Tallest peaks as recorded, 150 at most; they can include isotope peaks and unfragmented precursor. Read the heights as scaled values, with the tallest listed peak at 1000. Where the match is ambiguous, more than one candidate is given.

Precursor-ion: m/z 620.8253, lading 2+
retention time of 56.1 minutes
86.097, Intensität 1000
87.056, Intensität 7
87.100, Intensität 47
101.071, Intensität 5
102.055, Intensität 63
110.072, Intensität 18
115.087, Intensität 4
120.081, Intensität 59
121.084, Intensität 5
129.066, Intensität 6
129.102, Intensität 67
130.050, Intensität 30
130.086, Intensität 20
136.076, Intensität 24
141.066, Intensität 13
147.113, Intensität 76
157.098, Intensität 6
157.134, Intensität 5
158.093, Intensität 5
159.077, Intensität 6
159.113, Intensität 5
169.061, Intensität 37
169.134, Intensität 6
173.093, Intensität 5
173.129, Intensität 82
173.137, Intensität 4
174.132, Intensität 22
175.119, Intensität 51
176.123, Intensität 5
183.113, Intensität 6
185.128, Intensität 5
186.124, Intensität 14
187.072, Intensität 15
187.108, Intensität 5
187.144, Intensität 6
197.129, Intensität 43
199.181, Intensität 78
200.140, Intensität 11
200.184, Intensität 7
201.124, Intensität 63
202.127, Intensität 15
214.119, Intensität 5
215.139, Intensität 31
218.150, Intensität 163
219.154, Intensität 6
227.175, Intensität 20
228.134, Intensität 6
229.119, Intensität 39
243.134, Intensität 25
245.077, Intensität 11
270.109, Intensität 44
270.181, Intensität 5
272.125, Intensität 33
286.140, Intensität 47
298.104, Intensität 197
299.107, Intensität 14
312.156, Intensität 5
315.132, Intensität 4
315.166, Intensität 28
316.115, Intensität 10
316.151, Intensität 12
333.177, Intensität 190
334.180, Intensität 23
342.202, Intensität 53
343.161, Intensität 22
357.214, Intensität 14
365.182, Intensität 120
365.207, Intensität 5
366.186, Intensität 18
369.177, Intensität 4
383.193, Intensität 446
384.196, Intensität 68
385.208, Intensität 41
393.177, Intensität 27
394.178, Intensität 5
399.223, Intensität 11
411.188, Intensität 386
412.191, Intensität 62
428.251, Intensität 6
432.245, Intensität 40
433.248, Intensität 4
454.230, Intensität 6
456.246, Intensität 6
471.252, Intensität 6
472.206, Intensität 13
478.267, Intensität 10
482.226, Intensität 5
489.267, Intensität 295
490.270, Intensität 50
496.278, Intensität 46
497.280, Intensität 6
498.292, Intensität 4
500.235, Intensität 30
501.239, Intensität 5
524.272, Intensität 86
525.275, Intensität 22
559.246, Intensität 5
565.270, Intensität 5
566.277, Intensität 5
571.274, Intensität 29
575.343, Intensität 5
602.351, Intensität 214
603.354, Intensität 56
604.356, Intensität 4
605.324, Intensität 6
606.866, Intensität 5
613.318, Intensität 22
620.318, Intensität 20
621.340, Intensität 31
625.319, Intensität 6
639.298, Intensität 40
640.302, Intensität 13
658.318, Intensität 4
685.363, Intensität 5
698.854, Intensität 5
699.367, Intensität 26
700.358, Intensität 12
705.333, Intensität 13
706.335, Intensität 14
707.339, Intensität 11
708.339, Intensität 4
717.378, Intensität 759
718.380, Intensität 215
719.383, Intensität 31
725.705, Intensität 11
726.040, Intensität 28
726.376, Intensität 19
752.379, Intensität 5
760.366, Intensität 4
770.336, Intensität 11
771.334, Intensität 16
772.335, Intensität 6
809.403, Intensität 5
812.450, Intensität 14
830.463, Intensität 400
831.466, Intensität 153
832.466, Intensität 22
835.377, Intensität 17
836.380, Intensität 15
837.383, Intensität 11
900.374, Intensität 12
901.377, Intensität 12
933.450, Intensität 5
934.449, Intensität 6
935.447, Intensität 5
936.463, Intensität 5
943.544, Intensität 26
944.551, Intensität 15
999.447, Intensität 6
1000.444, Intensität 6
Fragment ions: 147.113 is y1 +K, 218.150 is y2 +A, 333.177 is y3 +D, 432.245 is y4 +V, 489.267 is y5 +G, 602.351 is y6 +L, 717.378 is y7 +D, 830.463 is y8 +I, 943.544 is y9 +I, 169.061 is b2 +(-17.03)-QG, 298.104 is b3 +E, 411.188 is b4 +I, 524.272 is b5 +I, 639.298 is b6 +D, 752.379 is b7 +L, 809.403 is b8 +G, 129.102 is y1-18, 130.086 is y1-17, 200.140 is y2-18, 201.124 is y2-17, 315.166 is y3-18, 316.151 is y3-17, 471.252 is y5-18, 699.367 is y7-18, 700.358 is y7-17, 812.450 is y8-18, 393.177 is b4-18, 141.066 is a2, 270.109 is a3, 383.193 is a4, 496.278 is a5, 157.098 is int. GV, 159.077 is int. GE-28, 187.072 is int. GE, 199.181 is int. II-28, 215.139 is int. EI-28, 227.175 is int. II, 229.119 is int. ID, 243.134 is int. EI, 270.181 is int. LGV, 272.125 is int. GVD, 286.140 is int. DLG, 342.202 is int. IID, 343.161 is int. GVDA, 385.208 is int. DLGV, 399.223 is int. IDLG, 86.097 is Imm-L/I, 101.071 is Imm-Q, 102.055 is Imm-E, 87.100 is Imm-L/I 13C, 200.184 is int. II-28 13C, 202.127 is y2-17 13C, 219.154 is y2 13C, 299.107 is b3 13C, 334.180 is y3 13C, 384.196 is a4 13C, 394.178 is b4-18 13C, 412.191 is b4 13C, 433.248 is y4 13C, 490.270 is y5 13C, 497.280 is a5 13C, 525.275 is b5 13C, 603.354 is y6 13C, 604.356 is y6 13C2, 640.302 is b6 13C, 718.380 is y7 13C, 719.383 is y7 13C2, 831.466 is y8 13C, 832.466 is y8 13C2, 944.551 is y9 13C
Call: (-17.03)-QGEIIDLGVDAK
Certainty: firm, 99%
Modified residues: cyclisation to pyroglutamate on the N-terminus
Formula: C54H89N13O20
Mass error: +1.1 ppm
Bond coverage: 10 of 11
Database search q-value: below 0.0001
Order taken from the database: Q1-G2

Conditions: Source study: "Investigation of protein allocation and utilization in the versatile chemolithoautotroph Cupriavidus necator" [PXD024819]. Origin (species): Cupriavidus necator H16. The sample: strain: H16 (DSM 428); genome: GCA_000009285.2; material: whole cells; setting: chemostat steady state; medium: minimal medium, ammonium limitation (fructose carbon source); dilution rate: 0.25 per hour. The digesting enzyme was trypsin. The measurements used Q Exactive HF as the mass spectrometer and HCD for fragmentation.